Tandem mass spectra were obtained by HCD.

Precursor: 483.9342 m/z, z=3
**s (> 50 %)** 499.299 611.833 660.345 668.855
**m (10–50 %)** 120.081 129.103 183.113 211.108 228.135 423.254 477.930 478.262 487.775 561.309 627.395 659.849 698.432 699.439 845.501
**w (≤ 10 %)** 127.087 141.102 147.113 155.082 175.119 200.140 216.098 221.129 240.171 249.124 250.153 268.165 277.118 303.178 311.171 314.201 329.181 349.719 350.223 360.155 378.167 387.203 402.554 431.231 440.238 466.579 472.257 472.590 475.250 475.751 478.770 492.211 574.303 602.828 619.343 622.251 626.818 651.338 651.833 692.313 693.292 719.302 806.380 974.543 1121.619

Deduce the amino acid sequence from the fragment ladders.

Precursor m/z 483.9342 at 3+ works out to 1448.781 Da neutral mass.

y ions: C-terminus first, starting mass water plus a proton (19.018):
y1 175.119: +156.101 = R
y2 303.178: +128.059 = Q
y4 499.299: +196.121 = a gap consistent with P + V
y5 627.395: +128.096 = K
y6 698.432: +71.037 = A
y7 845.501: +147.069 = F
y8 974.543: +129.042 = E
y9 1121.619: +147.076 = F
Gap from the last y ion to MH+: 328.17 = a gap that this step does not resolve

b series | from N-terminus | start H+ (1.007):
b2 228.135: +227.128 = a gap consistent with A + R, or L/I + N, or Q + V
b3 329.181: +101.046 = T

These steps get as far as [227.128]TFEFAK[196.121]QR, leaving the gaps open.

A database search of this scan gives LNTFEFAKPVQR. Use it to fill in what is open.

Gap 227.128 -> LN (227.127)
Gap 196.121 -> PV (196.121)
Peptide mass: 1448.778 Da (calculated).

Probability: 0.99
Peak identities:
| m/z | ion |
|---|---|
| 120.081 | imm. F |
| 175.119 | y1 |
| 200.140 | a2 |
| 211.108 | b2-NH3 |
| 216.098 | internal NT |
| 221.129 | internal TF-CO |
| 228.135 | b2 |
| 249.124 | internal TF |
| 250.153 | y4++ |
| 277.118 | internal FE |
| 303.178 | y2 |
| 311.171 | b3-H2O |
| 314.201 | y5++ |
| 329.181 | b3 |
| 349.719 | y6++ |
| 360.155 | internal TFE-H2O |
| 378.167 | internal TFE |
| 423.254 | y7++ |
| 477.930 | prec-H2O+++ |
| 478.262 | prec-NH3+++ |
| 478.770 | y8-H2O++ |
| 487.775 | y8++ |
| 492.211 | internal NTFE |
| 499.299 | y4 |
| 561.309 | y9++ |
| 602.828 | y10-H2O++ |
| 611.833 | y10++ |
| 627.395 | y5 |
| 659.849 | y11-H2O++ |
| 660.345 | y11-NH3++ |
| 668.855 | y11++ |
| 698.432 | y6 |
| 806.380 | b7-NH3 |
| 845.501 | y7 |
| 974.543 | y8 |
| 1121.619 | y9 |